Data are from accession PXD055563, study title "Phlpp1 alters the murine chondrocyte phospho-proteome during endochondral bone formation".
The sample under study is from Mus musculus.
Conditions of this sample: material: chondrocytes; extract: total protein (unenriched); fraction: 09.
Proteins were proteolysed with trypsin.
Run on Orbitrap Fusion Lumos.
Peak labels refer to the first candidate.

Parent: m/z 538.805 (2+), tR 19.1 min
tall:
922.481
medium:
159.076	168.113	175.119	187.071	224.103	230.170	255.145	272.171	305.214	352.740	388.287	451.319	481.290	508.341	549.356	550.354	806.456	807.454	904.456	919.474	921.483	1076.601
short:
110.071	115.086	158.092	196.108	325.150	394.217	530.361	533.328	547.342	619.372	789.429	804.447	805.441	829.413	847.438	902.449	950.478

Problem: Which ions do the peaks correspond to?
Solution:
* 158.092 = y1-NH3
* 159.076 = a2
* 175.119 = y1
* 187.071 = b2
* 255.145 = y2-NH3
* 272.171 = y2
* 305.214 = intact tag
* 394.217 = b5-H2O 2+
* 481.290 = y6 2+
* 805.441 = b5
* 1076.601 = precursor

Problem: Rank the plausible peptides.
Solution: DAADK[TMTpro]PR (prob. 95%)

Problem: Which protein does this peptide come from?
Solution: Chromobox protein homolog 3 (Cbx3, P23198), residues 109 to 115.